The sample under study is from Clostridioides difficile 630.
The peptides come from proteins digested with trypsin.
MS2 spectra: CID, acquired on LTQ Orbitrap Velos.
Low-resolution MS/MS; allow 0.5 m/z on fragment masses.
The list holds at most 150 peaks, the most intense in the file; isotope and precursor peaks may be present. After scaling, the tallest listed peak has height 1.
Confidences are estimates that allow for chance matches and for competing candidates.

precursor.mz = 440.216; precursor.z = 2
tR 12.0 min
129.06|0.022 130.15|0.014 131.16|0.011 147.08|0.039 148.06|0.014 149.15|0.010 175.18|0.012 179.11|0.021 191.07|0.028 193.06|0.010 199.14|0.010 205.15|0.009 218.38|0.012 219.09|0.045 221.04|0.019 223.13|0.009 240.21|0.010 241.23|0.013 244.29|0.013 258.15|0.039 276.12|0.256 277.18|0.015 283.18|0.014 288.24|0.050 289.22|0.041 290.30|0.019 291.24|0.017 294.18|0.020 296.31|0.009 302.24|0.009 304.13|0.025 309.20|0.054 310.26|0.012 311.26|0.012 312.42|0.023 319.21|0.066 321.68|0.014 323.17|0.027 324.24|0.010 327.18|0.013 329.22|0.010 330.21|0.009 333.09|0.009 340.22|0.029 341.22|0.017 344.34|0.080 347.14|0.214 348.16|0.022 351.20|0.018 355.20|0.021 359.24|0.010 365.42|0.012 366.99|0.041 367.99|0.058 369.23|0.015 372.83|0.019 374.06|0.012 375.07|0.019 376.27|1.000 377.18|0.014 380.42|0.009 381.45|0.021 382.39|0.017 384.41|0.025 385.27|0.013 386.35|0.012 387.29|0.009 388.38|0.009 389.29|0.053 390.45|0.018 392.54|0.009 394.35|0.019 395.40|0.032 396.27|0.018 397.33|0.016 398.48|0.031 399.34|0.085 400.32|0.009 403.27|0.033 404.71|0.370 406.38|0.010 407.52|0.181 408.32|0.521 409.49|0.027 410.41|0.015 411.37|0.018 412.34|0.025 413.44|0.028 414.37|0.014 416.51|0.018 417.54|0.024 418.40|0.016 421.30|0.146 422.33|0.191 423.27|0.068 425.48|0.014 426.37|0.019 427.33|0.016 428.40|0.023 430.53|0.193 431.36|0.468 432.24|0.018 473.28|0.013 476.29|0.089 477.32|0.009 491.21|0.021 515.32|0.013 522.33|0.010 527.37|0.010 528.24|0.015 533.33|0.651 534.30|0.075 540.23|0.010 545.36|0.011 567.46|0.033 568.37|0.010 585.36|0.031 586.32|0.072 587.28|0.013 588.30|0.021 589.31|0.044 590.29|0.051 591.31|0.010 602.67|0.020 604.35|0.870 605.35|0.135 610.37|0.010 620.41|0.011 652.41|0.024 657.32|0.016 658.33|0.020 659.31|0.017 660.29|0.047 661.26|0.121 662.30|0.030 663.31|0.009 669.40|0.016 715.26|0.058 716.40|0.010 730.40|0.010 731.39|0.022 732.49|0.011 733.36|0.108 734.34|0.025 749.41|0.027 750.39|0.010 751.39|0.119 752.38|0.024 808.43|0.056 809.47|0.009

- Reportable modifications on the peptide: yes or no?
  Yes, oxidation on M3.

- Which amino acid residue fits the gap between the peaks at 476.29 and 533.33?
  The two peaks differ by 57.04; this matches glycine (G), residue mass 57.02.

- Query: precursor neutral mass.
  The value is 878.417 Da, the product of (m/z − 1.00728) and 2.

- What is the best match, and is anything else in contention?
  AGM(ox)AGSIEK (99%)

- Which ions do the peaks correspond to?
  [(147.08, "y1"), (389.29, "y3"), (476.29, "y4"), (533.33, "y5"), (604.35, "y6"), (751.39, "y7"), (376.27, "y7++"), (808.43, "y8"), (404.71, "y8++"), (129.06, "b2"), (347.14, "b4"), (491.21, "b6"), (733.36, "b8"), (715.26, "b8-H2O"), (319.21, "a4"), (276.12, "b3 or y2"), (431.36, "prec-H2O++"), (390.45, "y3 iso1"), (477.32, "y4 iso1"), (534.30, "y5 iso1"), (605.35, "y6 iso1"), (716.40, "b8-H2O iso1"), (752.38, "y7 iso1"), (809.47, "y8 iso1")]

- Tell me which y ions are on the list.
  y1, y3, y4, y5, y6, y7 and y8.

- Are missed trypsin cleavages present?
  None were missed.

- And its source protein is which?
  Cysteine synthase (cysK, Q186F0), residues 120 to 128.

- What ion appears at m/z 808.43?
  Identity of m/z 808.43: y8 - the last 8 residues (GMAGSIEK), charge 1+.